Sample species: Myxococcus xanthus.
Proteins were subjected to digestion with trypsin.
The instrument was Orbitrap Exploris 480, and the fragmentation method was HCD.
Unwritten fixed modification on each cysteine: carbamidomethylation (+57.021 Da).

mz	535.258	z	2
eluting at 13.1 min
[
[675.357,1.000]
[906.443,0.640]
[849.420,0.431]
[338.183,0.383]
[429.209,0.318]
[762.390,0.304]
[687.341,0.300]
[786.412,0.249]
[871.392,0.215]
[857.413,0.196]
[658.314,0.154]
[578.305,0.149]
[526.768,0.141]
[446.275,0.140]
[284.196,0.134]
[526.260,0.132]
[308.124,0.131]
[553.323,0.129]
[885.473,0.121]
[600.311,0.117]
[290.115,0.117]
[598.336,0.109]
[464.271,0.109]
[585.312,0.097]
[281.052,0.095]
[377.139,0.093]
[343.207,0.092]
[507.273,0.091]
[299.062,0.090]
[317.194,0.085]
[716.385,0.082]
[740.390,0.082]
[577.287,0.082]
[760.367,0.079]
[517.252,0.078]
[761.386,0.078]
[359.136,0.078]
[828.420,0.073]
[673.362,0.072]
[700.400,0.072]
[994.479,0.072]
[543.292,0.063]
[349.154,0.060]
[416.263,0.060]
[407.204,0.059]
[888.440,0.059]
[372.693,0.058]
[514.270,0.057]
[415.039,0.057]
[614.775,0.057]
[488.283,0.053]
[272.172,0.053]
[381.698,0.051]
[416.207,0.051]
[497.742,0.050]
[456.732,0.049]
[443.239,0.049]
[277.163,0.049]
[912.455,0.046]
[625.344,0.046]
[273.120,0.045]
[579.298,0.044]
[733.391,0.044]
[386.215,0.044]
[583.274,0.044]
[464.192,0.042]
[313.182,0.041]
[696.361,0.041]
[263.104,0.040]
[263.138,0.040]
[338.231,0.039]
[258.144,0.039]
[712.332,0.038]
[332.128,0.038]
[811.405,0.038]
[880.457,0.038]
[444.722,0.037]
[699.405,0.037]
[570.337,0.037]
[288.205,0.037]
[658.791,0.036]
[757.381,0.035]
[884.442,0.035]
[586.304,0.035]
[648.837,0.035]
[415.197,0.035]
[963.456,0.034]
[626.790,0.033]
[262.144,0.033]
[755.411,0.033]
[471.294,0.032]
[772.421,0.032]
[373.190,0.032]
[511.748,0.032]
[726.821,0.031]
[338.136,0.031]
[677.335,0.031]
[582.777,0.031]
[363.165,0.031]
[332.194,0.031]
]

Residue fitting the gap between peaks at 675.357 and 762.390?
Delta = 87.033; match: serine (S) (residue mass 87.032).

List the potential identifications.
YGSSPNFAAR - 0.99

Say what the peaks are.
290.115 [b3-H2O+]; 308.124 [b3+]; 317.194 [y3+]; 338.183 [y6++]; 372.693 [y7-H2O++]; 381.698 [y7++]; 416.207 [y8-H2O++]; 444.722 [y9-H2O++]; 578.305 [y5+]; 675.357 [y6+]; 762.390 [y7+]; 849.420 [y8+]; 888.440 [y9-H2O+]; 906.443 [y9+]

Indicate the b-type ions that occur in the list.
b3.